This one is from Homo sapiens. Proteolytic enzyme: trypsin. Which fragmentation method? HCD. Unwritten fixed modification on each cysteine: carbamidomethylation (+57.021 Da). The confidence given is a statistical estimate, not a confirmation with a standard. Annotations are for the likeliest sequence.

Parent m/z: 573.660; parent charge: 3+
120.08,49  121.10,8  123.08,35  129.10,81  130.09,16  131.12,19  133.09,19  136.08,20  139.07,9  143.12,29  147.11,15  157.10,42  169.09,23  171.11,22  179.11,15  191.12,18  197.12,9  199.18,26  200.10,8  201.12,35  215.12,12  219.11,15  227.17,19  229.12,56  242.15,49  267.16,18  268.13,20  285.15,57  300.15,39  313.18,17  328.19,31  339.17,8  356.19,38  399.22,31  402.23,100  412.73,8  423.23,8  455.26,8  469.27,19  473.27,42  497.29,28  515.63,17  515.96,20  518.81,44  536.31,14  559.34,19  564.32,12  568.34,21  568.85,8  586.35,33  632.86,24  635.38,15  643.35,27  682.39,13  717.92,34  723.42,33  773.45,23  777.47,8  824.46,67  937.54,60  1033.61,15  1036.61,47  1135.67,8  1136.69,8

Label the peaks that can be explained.
147.11 (y1 +K), 402.23 (y4 +PGT), 473.27 (y5 +A), 586.35 (y6 +L), 723.42 (y7 +H), 824.46 (y8 +T), 412.73 (y8^2), 937.54 (y9 +I), 469.27 (y9^2), 1036.61 (y10 +V), 518.81 (y10^2), 1135.67 (y11 +V), 568.34 (y11^2), 632.86 (y12^2 +E), 682.39 (y13^2 +V), 717.92 (y14^2 +A), 157.10 (b1 +(+43.01)-L), 285.15 (b2 +Q), 356.19 (b3 +A), 455.26 (b4 +V), 130.09 (y1-NH3), 559.34 (y11-H2O^2), 268.13 (b2-NH3), 339.17 (b3-NH3), 129.10 (a1), 143.12 (int(AV-CO)), 171.11 (int(AV)), 200.10 (int(QA)), 201.12 (int(VE-CO)), 229.12 (int(VE)), 300.15 (int(AVE)), 328.19 (int(VEV)), 399.22 (int(AVEV)), 423.23 (int(THLA))

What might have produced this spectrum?
(+43.01)-LQAVEVVITHLAPGTK
Match probability: 0.99

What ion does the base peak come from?
m/z 402.23: y4, the last 4 residues (PGTK), charge 1+.